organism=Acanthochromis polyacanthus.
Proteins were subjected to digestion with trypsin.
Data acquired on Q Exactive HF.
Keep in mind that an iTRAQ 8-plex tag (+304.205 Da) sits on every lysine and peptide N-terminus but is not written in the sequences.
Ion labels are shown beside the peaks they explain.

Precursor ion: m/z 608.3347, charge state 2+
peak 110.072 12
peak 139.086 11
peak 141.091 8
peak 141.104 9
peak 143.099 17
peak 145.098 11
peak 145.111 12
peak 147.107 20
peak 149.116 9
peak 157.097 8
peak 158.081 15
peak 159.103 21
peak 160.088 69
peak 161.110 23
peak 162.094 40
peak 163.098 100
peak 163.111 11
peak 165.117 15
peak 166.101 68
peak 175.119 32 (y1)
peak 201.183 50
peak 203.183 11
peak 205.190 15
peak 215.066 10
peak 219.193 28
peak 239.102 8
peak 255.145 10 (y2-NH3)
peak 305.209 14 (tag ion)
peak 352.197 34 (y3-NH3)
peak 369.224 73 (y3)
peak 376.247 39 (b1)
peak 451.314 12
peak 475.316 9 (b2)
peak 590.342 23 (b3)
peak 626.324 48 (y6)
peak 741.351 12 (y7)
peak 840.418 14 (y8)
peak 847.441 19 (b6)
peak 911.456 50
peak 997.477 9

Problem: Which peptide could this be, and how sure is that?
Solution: AVDAGEPPR (secure)

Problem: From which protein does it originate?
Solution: Protocadherin 1b (A0A3Q1EU27), residues 678 to 686 (other genes whose proteins hold it: 1).